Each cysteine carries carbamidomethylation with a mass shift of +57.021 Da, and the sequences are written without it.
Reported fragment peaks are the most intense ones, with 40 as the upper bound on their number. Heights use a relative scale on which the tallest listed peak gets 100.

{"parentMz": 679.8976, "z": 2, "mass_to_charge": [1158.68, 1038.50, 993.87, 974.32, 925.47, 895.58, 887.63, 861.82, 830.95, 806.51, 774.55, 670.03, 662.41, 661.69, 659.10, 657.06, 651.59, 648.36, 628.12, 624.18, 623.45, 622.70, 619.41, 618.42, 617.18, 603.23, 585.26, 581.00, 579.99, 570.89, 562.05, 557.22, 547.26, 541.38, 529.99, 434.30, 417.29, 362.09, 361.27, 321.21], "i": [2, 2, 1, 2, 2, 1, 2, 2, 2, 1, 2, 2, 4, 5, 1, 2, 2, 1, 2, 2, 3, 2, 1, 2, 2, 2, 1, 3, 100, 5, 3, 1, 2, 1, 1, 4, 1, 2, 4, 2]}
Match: LSPSSIQVILSSK
Est. probability: 99%
Modified residues: none | Molecular formula: C60H107N15O20 | Monoisotopic mass: 1357.7817 Da | Error: -0.8 ppm | Matched intensity: 68% | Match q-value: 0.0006 | Precursor neutral mass: 1357.781 Da
Fragment matches:
579.99 → y11^2
570.89 → y11-18^2
434.30 → y4
623.45 → y12^2
774.55 → y7
925.47 → b9
1158.68 → y11
321.21 → y3
887.63 → y8
1038.50 → b10

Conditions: Derived from Oryza sativa. Experimental condition: material: undifferentiated cultured cells; extract: tryptic digest. Protease: trypsin. Instrument of acquisition: LTQ Orbitrap. Fragment masses are of low resolution, good to about 0.5 m/z.